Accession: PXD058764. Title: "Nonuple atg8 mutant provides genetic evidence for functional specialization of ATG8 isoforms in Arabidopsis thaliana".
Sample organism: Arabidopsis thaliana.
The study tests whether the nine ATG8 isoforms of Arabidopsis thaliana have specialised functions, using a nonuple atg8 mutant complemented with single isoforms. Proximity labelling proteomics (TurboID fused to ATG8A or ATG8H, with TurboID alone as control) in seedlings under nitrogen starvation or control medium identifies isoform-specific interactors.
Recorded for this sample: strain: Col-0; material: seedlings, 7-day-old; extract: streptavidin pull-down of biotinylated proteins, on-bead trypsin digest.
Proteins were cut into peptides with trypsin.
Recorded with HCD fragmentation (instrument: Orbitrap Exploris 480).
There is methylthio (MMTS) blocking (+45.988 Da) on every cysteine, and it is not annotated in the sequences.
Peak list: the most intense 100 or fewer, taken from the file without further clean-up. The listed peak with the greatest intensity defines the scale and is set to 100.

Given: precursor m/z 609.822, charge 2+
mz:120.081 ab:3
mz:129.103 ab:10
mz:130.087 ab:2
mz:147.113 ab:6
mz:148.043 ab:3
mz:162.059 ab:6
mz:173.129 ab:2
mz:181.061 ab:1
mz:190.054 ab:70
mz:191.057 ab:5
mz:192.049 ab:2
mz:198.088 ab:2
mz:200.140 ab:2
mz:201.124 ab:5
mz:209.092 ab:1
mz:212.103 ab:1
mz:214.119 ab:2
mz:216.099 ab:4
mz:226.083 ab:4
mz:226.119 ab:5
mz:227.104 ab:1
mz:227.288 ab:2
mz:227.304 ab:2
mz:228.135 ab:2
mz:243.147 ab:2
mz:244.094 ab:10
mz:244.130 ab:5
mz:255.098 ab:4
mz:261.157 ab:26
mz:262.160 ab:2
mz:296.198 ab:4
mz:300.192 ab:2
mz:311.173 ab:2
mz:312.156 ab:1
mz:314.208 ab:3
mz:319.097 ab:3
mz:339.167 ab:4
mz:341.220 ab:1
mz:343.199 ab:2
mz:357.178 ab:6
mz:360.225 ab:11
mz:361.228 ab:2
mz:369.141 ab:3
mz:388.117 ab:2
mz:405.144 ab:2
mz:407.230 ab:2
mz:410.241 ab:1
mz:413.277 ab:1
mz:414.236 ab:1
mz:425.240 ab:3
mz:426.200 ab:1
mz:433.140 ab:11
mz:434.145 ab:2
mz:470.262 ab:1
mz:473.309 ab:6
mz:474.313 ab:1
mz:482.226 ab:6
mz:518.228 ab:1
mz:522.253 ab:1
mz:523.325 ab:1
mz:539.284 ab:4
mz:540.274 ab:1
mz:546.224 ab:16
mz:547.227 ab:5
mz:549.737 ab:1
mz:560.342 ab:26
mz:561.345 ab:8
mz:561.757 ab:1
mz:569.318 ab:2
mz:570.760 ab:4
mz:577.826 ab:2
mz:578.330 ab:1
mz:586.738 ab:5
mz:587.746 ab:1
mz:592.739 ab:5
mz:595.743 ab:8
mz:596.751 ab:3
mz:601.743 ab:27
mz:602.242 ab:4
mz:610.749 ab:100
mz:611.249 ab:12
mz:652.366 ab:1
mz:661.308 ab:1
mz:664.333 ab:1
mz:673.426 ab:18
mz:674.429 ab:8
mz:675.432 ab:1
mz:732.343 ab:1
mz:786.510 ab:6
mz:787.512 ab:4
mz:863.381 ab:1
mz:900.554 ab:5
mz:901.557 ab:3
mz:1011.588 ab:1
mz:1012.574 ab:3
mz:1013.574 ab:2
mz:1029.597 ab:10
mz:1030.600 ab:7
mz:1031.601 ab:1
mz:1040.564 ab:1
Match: [Acetyl]-M[Oxidation]ENLISLVNK 0.99
Mods: acetylation on the N-terminus and oxidation on M1; Formula: C52H91N13O18S; Bond coverage: 9 of 9
Annotation: [(147.113, "y1 +K"), (261.157, "y2 +N"), (360.225, "y3 +V"), (473.309, "y4 +L"), (560.342, "y5 +S"), (673.426, "y6 +I"), (786.510, "y7 +L"), (900.554, "y8 +N"), (1029.597, "y9 +E"), (190.054, "b1 +[Acetyl]-M[Oxidation]"), (319.097, "b2 +E"), (433.140, "b3 +N"), (546.224, "b4 +L"), (129.103, "y1-H2O"), (130.087, "y1-NH3"), (243.147, "y2-H2O"), (244.130, "y2-NH3"), (343.199, "y3-NH3"), (1011.588, "y9-H2O"), (1012.574, "y9-NH3"), (255.098, "b2-CH4SO"), (369.141, "b3-CH4SO"), (482.226, "b4-CH4SO"), (162.059, "a1"), (405.144, "a3"), (518.228, "a4"), (577.826, "parent-CH4SO²⁺"), (173.129, "internal IS-CO"), (200.140, "internal NL-CO"), (201.124, "internal IS"), (214.119, "internal VN"), (216.099, "internal EN-CO"), (226.083, "internal EN-H2O"), (228.135, "internal NL"), (244.094, "internal EN"), (296.198, "internal LIS-H2O"), (300.192, "internal SLV"), (314.208, "internal LIS"), (339.167, "internal ENL-H2O"), (341.220, "internal NLI"), (357.178, "internal ENL"), (413.277, "internal ISLV"), (414.236, "internal SLVN"), (470.262, "internal ENLI"), (191.057, "b1 M+1"), (262.160, "y2 M+1"), (361.228, "y3 M+1"), (434.145, "b3 M+1"), (474.313, "y4 M+1"), (547.227, "b4 M+1"), (561.345, "y5 M+1"), (578.330, "parent-CH4SO²⁺ M+1"), (674.429, "y6 M+1"), (675.432, "y6 M+2"), (787.512, "y7 M+1"), (901.557, "y8 M+1"), (1013.574, "y9-NH3 M+1"), (1030.600, "y9 M+1"), (1031.601, "y9 M+2")]